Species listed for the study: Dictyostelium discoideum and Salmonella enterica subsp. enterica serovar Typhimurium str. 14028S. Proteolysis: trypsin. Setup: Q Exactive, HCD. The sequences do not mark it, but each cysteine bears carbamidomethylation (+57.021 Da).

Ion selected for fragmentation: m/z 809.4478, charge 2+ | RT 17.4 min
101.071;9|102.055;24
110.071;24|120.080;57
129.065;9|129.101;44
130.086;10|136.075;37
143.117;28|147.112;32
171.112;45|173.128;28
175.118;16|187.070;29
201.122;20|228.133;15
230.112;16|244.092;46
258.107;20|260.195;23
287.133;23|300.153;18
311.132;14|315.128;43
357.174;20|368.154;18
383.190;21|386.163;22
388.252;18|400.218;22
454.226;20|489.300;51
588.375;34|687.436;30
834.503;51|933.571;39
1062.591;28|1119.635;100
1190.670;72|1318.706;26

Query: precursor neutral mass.
Evaluating 2 × (m/z − 1.00728) gives 1616.881 Da.

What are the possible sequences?
IGEGAAGEVFVVTQLK
Certainty: 99%
Runners-up: nothing close

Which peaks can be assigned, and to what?
immonium Q 101.071 | immonium E 102.055 | immonium F 120.080 | int GA 129.065 | y1-H2O 129.101 | y1-NH3 130.086 | a2 143.117 | y1 147.112 | b2 171.112 | int VT-CO 173.128 | int GE 187.070 | int VT 201.122 | int TQ 230.112 | int GEG 244.092 | int EGA 258.107 | y2 260.195 | b3 300.153 | int GEGA 315.128 | b4 357.174 | y3 388.252 | y4 489.300 | y6 687.436 | y7 834.503 | y8 933.571 | y10 1119.635 | y11 1190.670

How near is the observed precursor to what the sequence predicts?
Error +2.3 ppm vs. calculated m/z 809.4460.

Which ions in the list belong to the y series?
y1, y2, y3, y4, y6, y7, y8, y10 and y11.